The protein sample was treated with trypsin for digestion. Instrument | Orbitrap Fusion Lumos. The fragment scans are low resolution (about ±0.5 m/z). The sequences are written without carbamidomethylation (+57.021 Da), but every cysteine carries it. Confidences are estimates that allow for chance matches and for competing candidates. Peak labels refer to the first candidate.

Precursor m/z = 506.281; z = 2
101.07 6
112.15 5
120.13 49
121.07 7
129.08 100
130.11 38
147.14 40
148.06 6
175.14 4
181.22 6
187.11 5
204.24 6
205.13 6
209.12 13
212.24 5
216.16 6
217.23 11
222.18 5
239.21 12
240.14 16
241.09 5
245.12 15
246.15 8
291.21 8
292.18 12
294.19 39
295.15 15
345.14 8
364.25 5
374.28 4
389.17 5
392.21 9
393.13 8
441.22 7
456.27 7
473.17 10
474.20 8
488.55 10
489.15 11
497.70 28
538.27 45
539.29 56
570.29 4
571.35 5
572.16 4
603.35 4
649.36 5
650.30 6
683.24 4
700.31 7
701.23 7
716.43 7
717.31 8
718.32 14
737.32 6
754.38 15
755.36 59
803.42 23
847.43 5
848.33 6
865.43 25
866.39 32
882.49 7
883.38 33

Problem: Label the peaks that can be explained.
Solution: 129.08 = y1-H2O, 120.13 = immonium F, 147.14 = y1, 294.19 = y2, 883.38 = y7, 865.43 = b7, 240.14 = b2-H2O, 754.38 = y6, 718.32 = b6, 345.14 = b3, 700.31 = b6-H2O, 101.07 = a1, 848.33 = b7-NH3, 737.32 = y6-NH3, 650.30 = y5-NH3, 847.43 = b7-H2O, 571.35 = b5, 649.36 = y5-H2O

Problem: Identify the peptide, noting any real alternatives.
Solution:
- KESLIFM[Oxidation]K - high

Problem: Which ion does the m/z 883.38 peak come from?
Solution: m/z 883.38: y7, the last 7 residues (ESLIFMK), charge 1+.

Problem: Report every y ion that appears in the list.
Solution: y1, y2, y6 and y7.

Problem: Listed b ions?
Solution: b3, b5, b6 and b7.

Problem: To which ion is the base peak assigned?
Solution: Assignment for m/z 129.08: y1-H2O, i.e. the last residue (K), charge 1+ after loss of water.